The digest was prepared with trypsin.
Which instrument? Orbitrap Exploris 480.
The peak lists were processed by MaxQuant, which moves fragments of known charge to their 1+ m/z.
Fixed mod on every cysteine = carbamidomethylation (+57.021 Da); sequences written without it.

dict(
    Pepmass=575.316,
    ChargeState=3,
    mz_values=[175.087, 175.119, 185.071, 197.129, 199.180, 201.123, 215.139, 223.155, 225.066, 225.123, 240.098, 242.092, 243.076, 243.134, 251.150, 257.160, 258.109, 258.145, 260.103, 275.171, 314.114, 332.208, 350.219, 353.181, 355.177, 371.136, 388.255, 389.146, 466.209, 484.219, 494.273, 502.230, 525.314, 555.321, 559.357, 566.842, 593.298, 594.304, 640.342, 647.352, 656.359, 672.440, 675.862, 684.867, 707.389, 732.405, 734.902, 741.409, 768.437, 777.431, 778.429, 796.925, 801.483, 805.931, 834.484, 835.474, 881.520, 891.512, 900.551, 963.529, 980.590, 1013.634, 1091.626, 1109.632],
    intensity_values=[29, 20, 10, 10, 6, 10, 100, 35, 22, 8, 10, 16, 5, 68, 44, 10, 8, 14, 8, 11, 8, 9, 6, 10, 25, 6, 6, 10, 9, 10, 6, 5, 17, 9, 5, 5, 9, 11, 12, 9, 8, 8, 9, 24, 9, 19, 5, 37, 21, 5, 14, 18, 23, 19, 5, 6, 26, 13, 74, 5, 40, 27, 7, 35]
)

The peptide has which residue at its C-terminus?
K, that is, lysine.

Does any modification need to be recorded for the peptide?
Yes. Reportable: oxidation on W5.

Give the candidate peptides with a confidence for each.
1) IELGW(ox)EVIKDHLQK | 0.90

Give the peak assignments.
275.171 = y2 +QK, 388.255 = y3 +L, 525.314 = y4 +H, 640.342 = y5 +D, 768.437 = y6 +K, 881.520 = y7 +I, 980.590 = y8 +V, 1109.632 = y9 +E, 555.321 = y9++, 656.359 = y10++ +W(ox), 684.867 = y11++ +G, 741.409 = y12++ +L, 805.931 = y13++ +E, 243.134 = b2 +IE, 257.160 = y2-H2O, 258.145 = y2-NH3, 1091.626 = y9-H2O, 647.352 = y10-H2O++, 675.862 = y11-H2O++, 732.405 = y12-H2O++, 796.925 = y13-H2O++, 225.123 = b2-H2O, 215.139 = a2, 223.155 = int HL-CO, 251.150 = int HL, 260.103 = int GW(ox), 371.136 = int GW(ox)E-H2O, 389.146 = int GW(ox)E, 494.273 = int IKDH, 502.230 = int ELGW(ox)

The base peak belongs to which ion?
m/z 215.139 is labelled a2, which refers to the first 2 residues (IE), charge 1+, minus CO.

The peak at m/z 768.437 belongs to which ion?
The peak at m/z 768.437 comes from y6, that is, the last 6 residues (KDHLQK), charge 1+.